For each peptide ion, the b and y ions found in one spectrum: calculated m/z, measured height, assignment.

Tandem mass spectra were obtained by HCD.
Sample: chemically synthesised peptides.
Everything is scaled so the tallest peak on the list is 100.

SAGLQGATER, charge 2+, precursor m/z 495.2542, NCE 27
159.08 17 b2
175.12 5 y1
216.10 40 b3
304.16 3 y2
329.18 21 b4
331.17 16 y6(2+)
387.71 6 y7(2+)
405.21 11 y3
416.22 6 y8(2+)
451.74 4 y9(2+)
457.24 7 b5
476.25 10 y4
514.26 1 b6
533.27 100 y5
585.30 1 b7
661.33 88 y6
686.35 1 b8
774.41 8 y7
831.43 38 y8

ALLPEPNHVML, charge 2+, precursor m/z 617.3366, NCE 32
132.10 17 y1
185.13 100 b2
263.14 16 y2
298.21 12 b3
468.73 40 y8(2+)
499.27 10 y4
710.37 67 y6
839.41 7 y7
936.46 75 y8
971.53 5 b9
1049.54 9 y9

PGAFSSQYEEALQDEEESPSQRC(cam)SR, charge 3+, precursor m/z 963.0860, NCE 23
155.08 12 b2
226.12 44 b3
373.19 34 b4
460.22 14 b5
489.23 25 y8(2+)
618.28 13 y10(2+)
682.80 15 y11(2+)
804.34 12 y13(2+)
860.88 14 y14(2+)
896.40 20 y15(2+)
960.92 19 y16(2+)
1025.44 51 y17(2+)
1106.97 52 y18(2+)
1171.00 26 y19(2+)
1214.52 82 y20(2+)
1258.04 100 y21(2+)
1331.57 34 y22(2+)
1367.09 18 y23(2+)
1395.60 34 y24(2+)

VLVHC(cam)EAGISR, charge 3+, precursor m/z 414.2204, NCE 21
175.12 1 y1
188.12 1 y3(2+)
213.16 13 b2
216.63 1 y4(2+)
225.15 1 b4(2+)
252.15 1 y5(2+)
262.15 7 y2
305.16 1 b5(2+)
312.23 1 b3
369.68 4 b6(2+)
375.24 3 y3
396.69 2 y7(2+)
405.20 3 b7(2+)
432.26 20 y4
433.71 1 b8(2+)
449.29 1 b4
465.22 29 y8(2+)
503.29 8 y5
514.75 100 y9(2+)
571.29 60 y10(2+)
609.32 1 b5
632.34 3 y6
738.36 4 b6
792.37 15 y7
809.40 1 b7
866.42 2 b8
929.43 1 y8